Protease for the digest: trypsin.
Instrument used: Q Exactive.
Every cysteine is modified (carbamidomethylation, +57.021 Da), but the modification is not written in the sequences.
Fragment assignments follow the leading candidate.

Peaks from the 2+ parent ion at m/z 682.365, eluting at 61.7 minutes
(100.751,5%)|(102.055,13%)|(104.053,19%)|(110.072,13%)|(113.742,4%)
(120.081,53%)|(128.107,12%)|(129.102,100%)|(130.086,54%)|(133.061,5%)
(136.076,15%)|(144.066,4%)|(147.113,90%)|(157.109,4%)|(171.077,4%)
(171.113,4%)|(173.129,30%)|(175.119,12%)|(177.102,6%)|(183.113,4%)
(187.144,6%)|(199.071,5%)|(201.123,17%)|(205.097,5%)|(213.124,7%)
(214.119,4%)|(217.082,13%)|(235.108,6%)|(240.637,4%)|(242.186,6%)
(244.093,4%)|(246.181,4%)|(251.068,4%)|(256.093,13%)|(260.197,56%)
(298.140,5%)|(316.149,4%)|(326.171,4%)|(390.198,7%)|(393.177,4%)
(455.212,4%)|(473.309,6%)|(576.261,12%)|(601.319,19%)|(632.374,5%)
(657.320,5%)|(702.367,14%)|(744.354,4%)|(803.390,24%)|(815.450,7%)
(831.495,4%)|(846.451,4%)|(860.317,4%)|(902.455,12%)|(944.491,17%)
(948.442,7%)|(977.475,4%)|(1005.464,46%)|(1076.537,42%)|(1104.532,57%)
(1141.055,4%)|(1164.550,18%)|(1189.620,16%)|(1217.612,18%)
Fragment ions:
- imm. E, 102.055
- imm. F, 120.081
- y1-H2O, 129.102
- y1-NH3, 130.086
- y1, 147.113
- int(FG-CO), 177.102
- int(ES-H2O), 199.071
- int(FG), 205.097
- int(GGV), 214.119
- int(ES), 217.082
- int(SF), 235.108
- y2-H2O, 242.186
- y2, 260.197
- y5, 473.309
- b5, 657.320
- b6, 744.354
- b8, 948.442
- a9, 977.475
- b9, 1005.464
- a10, 1076.537
- b10, 1104.532
- y11-H2O, 1189.620
- b11, 1217.612
What it could be:
1) REELESFGGVLK, firm
PTMs: none; Molecular formula: C60H98N16O20; Calculated monoisotopic mass: 1362.7143 Da; Explained intensity: 63%; Neutral mass: 1362.715 Da; Residues whose order the peaks leave open: R1-E5